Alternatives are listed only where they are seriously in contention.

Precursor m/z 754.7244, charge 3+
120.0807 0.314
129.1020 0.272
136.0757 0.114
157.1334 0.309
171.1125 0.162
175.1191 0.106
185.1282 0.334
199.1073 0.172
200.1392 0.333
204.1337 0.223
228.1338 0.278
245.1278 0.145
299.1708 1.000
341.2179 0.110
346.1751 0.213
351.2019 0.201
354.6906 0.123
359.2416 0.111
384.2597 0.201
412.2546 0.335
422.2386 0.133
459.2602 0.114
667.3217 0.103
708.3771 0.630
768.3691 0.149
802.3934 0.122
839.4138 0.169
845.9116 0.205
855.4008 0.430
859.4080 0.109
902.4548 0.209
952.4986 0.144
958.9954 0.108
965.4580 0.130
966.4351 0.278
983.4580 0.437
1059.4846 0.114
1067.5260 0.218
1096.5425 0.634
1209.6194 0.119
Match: TPFLLSGTSYKDLMPHDLAR
Probability correct: 99%
Mods: none; Matched intensity: 34%; Backbone bonds with an ion: 11 of 19; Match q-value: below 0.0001; Protein's organism: Homo sapiens; Observed mass: 2261.151 Da
Fragment annotation:
708.3771	y6+
120.0807	immonium F
1067.5260	b10+
346.1751	b3+
902.4548	y16++
845.9116	y15++
199.1073	b2+
839.4138	y7+
171.1125	a2+
952.4986	y8+
354.6906	y6++
802.3934	y14++
136.0757	immonium Y
459.2602	b4+
359.2416	y3+
958.9954	y17++
175.1191	y1+
Another precursor seems to contribute: ALNILQSTNMAFGK, charge 2, m/z 754.40; its peaks: b2+ 185.1282, y2+ 204.1337, b3+ 299.1708, y3+ 351.2019, b4+ 412.2546, y4+ 422.2386, y6+ 667.3217, y7+ 768.3691, y8+ 855.4008, y9+ 983.4580, y10+ 1096.5425, y11+ 1209.6194

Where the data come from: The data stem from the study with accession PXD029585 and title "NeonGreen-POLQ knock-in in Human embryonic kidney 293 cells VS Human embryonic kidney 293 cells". The sample derives from Homo sapiens. The sample: strain: HEK-293T; material: nuclear extract; extract: mNeonGreen-Trap immunoprecipitation. Enzymatic digestion was performed using trypsin. Tandem mass spectra were obtained on Orbitrap Exploris 480 by means of HCD fragmentation.